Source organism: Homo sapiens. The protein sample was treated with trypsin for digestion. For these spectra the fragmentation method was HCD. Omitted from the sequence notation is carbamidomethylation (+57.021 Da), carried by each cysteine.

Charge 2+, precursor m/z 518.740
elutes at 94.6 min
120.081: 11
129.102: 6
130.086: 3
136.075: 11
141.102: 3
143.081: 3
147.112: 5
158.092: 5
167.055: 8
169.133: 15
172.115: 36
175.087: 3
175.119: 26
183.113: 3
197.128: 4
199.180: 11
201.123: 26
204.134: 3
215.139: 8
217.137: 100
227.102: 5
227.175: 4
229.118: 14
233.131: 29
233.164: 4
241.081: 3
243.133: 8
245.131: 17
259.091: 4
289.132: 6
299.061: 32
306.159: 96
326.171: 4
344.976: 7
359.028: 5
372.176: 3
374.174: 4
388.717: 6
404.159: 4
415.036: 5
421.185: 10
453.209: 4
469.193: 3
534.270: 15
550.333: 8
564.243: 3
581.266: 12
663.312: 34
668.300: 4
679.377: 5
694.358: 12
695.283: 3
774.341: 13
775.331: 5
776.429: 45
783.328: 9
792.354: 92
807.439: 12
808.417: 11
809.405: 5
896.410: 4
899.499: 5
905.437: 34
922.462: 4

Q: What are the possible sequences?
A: MLEQ(deam)LDMR
Confidence: confident

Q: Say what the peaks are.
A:
m/z 158.092: y1-NH3
m/z 175.119: y1
m/z 201.123: internal LD-CO
m/z 215.139: internal LE-CO
m/z 217.137: a2
m/z 229.118: internal LD
m/z 241.081: internal EQ(deam)-H2O
m/z 243.133: internal LE
m/z 245.131: b2
m/z 259.091: internal EQ(deam)
m/z 289.132: y2-NH3
m/z 306.159: y2
m/z 372.176: internal LEQ(deam)
m/z 374.174: b3
m/z 404.159: y3-NH3
m/z 421.185: y3
m/z 534.270: y4
m/z 663.312: y5
m/z 774.341: y6-H2O
m/z 775.331: y6-NH3
m/z 792.354: y6
m/z 905.437: y7

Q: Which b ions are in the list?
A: b2 and b3.